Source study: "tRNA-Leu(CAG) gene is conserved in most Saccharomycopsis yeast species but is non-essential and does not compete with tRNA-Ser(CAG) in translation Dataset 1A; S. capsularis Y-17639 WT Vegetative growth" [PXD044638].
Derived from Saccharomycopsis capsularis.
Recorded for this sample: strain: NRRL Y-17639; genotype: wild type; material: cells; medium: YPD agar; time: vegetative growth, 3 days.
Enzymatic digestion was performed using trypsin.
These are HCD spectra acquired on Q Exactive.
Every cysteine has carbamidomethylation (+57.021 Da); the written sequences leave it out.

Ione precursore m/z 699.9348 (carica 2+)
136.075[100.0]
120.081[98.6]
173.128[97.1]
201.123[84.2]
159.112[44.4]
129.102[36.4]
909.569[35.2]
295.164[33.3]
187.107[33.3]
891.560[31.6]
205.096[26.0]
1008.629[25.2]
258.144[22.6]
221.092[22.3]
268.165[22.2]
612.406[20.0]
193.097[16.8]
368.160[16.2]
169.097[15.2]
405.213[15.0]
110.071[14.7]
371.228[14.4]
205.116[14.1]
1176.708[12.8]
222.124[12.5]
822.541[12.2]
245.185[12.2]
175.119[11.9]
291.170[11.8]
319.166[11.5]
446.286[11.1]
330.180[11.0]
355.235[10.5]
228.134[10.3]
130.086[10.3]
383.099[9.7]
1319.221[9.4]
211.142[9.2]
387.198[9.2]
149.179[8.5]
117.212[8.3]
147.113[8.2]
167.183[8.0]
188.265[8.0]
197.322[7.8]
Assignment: SLGLKLPISVVSVS (0.99)
Formula: C64H115N15O19
Calculated monoisotopic mass: 1397.8494 Da
Backbone bonds with an ion: 9 of 13
Protein: Ribosomal 40S subunit protein S17B (DASC09_033100, A0AAV5QN69)
Precursor neutral mass: 1397.855 Da
Termini: one end was not made by the enzyme
Order taken from the database: S1-L2, K5-L6, V11-S12, V13-S14
Explained peaks:
136.075[100.0] ?
120.081[98.6] ?
173.128[97.1] a2
201.123[84.2] b2
159.112[44.4] ?
129.102[36.4] ?
909.569[35.2] b9
295.164[33.3] ?
187.107[33.3] y2-H2O
891.560[31.6] b9-H2O
205.096[26.0] ?
1008.629[25.2] b10
258.144[22.6] b3
221.092[22.3] ?
268.165[22.2] ?
612.406[20.0] b6
193.097[16.8] ?
368.160[16.2] ?
169.097[15.2] ?
405.213[15.0] ?
110.071[14.7] ?
371.228[14.4] b4
205.116[14.1] y2
1176.708[12.8] ?
222.124[12.5] ?
822.541[12.2] b8
245.185[12.2] ?
175.119[11.9] ?
291.170[11.8] ?
319.166[11.5] ?
446.286[11.1] b9-H2O++
330.180[11.0] ?
355.235[10.5] b7++
228.134[10.3] ?
130.086[10.3] ?
383.099[9.7] ?
1319.221[9.4] ?
211.142[9.2] ?
387.198[9.2] ?
149.179[8.5] ?
117.212[8.3] ?
147.113[8.2] ?
167.183[8.0] ?
188.265[8.0] ?
197.322[7.8] ?